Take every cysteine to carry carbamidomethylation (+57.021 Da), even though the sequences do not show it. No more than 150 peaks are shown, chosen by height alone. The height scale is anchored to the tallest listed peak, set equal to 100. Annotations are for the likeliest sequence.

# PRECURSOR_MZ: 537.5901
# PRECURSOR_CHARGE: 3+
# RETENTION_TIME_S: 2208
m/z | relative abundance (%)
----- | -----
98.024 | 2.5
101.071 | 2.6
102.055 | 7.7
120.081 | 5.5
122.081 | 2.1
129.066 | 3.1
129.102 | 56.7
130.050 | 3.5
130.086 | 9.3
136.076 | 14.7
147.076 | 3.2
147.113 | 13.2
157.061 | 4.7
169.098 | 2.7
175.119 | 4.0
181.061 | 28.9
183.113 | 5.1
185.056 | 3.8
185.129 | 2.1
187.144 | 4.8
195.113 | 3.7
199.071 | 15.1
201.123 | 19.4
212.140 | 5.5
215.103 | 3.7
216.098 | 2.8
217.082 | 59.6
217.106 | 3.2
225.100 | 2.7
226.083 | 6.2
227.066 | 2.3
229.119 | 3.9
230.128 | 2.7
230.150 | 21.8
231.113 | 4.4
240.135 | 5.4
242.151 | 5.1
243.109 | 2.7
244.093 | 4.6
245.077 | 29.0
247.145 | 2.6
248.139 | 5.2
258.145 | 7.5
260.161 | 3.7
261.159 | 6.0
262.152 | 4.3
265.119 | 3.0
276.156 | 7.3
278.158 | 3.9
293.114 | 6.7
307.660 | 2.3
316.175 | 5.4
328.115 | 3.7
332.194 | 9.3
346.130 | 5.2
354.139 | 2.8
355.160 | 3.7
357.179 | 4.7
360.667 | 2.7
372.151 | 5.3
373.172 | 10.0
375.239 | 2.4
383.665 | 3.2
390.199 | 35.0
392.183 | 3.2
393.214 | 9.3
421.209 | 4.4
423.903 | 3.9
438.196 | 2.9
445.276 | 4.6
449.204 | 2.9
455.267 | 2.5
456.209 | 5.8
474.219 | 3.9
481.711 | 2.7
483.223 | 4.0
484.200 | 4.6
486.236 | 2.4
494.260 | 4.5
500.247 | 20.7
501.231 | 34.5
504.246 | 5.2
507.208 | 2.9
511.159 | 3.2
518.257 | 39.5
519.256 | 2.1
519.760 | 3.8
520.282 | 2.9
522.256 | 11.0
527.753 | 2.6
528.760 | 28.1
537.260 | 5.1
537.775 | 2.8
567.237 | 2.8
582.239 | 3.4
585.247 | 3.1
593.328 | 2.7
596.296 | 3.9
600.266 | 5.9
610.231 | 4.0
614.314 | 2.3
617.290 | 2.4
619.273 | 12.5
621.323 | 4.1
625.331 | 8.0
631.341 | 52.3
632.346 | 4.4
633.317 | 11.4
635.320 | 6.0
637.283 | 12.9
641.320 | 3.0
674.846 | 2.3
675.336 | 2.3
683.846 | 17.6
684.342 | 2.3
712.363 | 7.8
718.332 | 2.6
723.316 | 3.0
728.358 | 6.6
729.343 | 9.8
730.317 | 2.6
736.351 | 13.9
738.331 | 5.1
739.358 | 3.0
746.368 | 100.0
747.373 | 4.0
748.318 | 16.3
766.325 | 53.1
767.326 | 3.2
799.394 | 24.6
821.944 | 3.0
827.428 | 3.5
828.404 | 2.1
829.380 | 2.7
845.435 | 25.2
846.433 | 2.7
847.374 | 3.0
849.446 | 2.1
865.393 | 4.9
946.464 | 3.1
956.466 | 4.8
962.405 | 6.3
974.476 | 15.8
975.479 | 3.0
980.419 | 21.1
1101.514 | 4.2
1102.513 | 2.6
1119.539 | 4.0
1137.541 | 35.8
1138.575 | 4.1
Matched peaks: 147.113 y1 | 276.156 y2 | 390.199 y3 | 518.257 y4 | 631.341 y5 | 316.175 y5²⁺ | 746.368 y6 | 845.435 y7 | 974.476 y8 | 1137.541 y9 | 633.317 y10²⁺ | 683.846 y11²⁺ | 245.077 b2 | 474.219 b4 | 637.283 b5 | 766.325 b6 | 383.665 b6²⁺ | 865.393 b7 | 980.419 b8 | 129.102 y1-H2O | 130.086 y1-NH3 | 258.145 y2-H2O | 373.172 y3-NH3 | 500.247 y4-H2O | 501.231 y4-NH3 | 614.314 y5-NH3 | 307.660 y5-NH3²⁺ | 728.358 y6-H2O | 729.343 y6-NH3 | 827.428 y7-H2O | 828.404 y7-NH3 | 956.466 y8-H2O | 1119.539 y9-H2O | 674.846 y11-H2O²⁺ | 675.336 y11-NH3²⁺ | 739.358 y12-H2O²⁺ | 227.066 b2-H2O | 328.115 b3-H2O | 456.209 b4-H2O | 619.273 b5-H2O | 748.318 b6-H2O | 962.405 b8-H2O | 481.711 b8-H2O²⁺ | 217.082 a2 | 738.331 a6 | 201.123 internal-EV-CO | 212.140 internal-TK-H2O | 215.103 internal-VD | 216.098 internal-NE-CO | 226.083 internal-NE-H2O | 229.119 internal-EV | 230.150 internal-TK | 242.151 internal-LQ | 243.109 internal-QN | 244.093 internal-NE | 265.119 internal-YE-CO | 293.114 internal-YE | 354.139 internal-QNE-H2O | 357.179 internal-DLQ | 372.151 internal-QNE | 392.183 internal-YEV | 393.214 internal-TKY | 421.209 internal-KYE | 507.208 internal-YEVD | 522.256 internal-ETKY | 101.071 immonium Q | 102.055 immonium E | 136.076 immonium Y | 519.256 y4 isotope | 632.346 y5 isotope | 684.342 y11²⁺ isotope | 747.373 y6 isotope | 767.326 b6 isotope | 846.433 y7 isotope | 975.479 y8 isotope
Proposed peptide: DETKYEVDLQNEK [very high, 99%]
Modified residues: none; Elemental formula: C68H107N17O28; Theoretical neutral mass: 1609.7471 Da; Precursor mass error: +0.8 ppm; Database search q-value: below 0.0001; Protein match: Uncharacterized protein (KIW84_064008, A0A9D4WBJ9); Taxon: Pisum sativum; Observed mass: 1609.748 Da; Order taken from the database: D1-E2
Likely also present: QFSSSYLSR, 2+, precursor 537.76. Ions: 175.119 y1 | 262.152 y2 | 625.331 y5 | 712.363 y6 | 799.394 y7 | 946.464 y8

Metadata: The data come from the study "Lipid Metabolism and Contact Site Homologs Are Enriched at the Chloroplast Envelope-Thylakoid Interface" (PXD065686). Species of origin: Lathyrus oleraceus. Experimental condition: material: chloroplast membrane fraction; extract: sucrose gradient membrane fraction, in-gel tryptic digest. Protein cleavage by trypsin. Instrument of acquisition: Orbitrap Eclipse.